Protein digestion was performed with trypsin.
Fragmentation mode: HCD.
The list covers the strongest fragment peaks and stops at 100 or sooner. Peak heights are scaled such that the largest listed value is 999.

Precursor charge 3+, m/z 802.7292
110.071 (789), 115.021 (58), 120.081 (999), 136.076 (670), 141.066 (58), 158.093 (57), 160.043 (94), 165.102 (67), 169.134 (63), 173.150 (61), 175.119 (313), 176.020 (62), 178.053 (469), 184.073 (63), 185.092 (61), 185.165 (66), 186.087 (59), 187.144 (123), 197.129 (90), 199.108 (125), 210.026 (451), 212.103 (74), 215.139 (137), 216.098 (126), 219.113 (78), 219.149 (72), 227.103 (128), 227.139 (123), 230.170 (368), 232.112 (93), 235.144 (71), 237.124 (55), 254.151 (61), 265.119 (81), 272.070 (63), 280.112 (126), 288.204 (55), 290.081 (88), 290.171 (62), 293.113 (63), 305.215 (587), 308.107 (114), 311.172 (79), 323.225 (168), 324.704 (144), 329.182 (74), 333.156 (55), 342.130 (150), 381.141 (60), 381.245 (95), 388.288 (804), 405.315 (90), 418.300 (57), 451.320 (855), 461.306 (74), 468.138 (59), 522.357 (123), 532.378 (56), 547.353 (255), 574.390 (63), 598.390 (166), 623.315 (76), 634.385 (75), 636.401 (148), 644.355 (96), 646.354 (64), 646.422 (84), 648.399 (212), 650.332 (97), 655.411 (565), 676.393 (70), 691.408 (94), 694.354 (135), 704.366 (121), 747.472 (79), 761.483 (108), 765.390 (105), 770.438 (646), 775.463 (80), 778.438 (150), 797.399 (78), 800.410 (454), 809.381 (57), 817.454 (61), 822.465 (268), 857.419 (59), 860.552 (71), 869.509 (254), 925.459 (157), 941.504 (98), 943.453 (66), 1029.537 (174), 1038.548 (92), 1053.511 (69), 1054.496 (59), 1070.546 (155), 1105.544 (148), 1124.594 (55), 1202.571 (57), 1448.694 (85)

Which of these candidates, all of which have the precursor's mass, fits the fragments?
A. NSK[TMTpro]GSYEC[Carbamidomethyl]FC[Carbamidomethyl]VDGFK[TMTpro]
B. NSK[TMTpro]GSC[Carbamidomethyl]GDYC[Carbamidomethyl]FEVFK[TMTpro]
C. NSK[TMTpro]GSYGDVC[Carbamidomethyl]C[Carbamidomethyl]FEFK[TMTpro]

NSK[TMTpro]GSYEC[Carbamidomethyl]FC[Carbamidomethyl]VDGFK[TMTpro], choice A. Matched b and y fragment ions: 11 for A, 5 for B and 6 for C.

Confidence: 99%
Fragment ions:
mz,ion
120.081,immonium F
136.076,immonium Y
184.073,b(2)-H2O
305.215,whole tag
451.320,y(1)
468.138,internal C[Carbamidomethyl]FC[Carbamidomethyl]
598.390,y(2)
634.385,b(3)
655.411,y(3)
691.408,b(4)
770.438,y(4)
778.438,b(5)
869.509,y(5)
941.504,b(6)
1029.537,y(6)
1053.511,b(7)-NH3
1070.546,b(7)